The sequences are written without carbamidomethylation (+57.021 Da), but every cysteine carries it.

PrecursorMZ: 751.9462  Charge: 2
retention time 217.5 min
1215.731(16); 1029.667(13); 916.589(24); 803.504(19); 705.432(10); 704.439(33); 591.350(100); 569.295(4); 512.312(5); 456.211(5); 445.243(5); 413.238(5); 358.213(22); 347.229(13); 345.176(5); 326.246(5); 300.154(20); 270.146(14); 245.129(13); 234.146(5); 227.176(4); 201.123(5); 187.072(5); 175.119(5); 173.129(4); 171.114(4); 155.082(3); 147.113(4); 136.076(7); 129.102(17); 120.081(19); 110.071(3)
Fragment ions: 147.113: y1 +K, 234.146: y2 +S, 347.229: y3 +L, 591.350: y5 +PF, 704.439: y6 +I, 803.504: y7 +V, 916.589: y8 +L, 1029.667: y9 +L, 1215.731: y11 +GE, 345.176: b4, 129.102: y1-18, 270.146: b3-18, 456.211: b5-18, 569.295: b6-18, 171.114: int IG, 173.129: int SI-28, 187.072: int GE, 201.123: int SI, 227.176: int LL, 245.129: int PF, 300.154: int IGE, 326.246: int LLV, 358.213: int IPF, 413.238: int IGEL, 445.243: int PFLS, 120.081: imm. F
Possible identities:
- SSIGELLVIPFLSK | near certain
PTMs: none; Formula: C71H119N15O20; Monoisotopic mass: 1501.8756 Da; Precursor mass error: +1.5 ppm; Explained intensity: 92%; Bond coverage: 10 of 13; Precursor neutral mass: 1501.878 Da; Order not shown by the fragments: S1-I3, P10-F11

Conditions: Proteins were digested with trypsin. Spectra were acquired on Q Exactive.